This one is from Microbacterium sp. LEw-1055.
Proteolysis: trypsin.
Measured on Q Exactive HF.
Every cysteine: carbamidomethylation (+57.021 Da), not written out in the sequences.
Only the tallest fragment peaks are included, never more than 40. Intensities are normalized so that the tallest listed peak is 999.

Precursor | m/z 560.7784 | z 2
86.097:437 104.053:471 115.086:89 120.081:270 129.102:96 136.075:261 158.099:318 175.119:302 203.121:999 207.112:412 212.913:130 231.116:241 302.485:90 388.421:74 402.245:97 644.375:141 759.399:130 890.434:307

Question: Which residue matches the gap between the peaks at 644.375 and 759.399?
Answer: The residue mass of aspartate (D) is 115.027, which matches the gap of 115.024.

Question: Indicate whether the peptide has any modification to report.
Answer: No modifications to list.

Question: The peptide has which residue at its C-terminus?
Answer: Arginine [R].

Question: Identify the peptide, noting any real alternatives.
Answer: MVMDLEGIGR
P(correct): 0.99

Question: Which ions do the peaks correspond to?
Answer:
* 86.097 = L/I immonium
* 104.053 = M immonium
* 175.119 = y1
* 203.121 = a2
* 231.116 = b2
* 402.245 = y4
* 644.375 = y6
* 759.399 = y7
* 890.434 = y8

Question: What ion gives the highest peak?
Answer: Identity of m/z 203.121: a2 - the first 2 residues (MV), charge 1+, minus CO.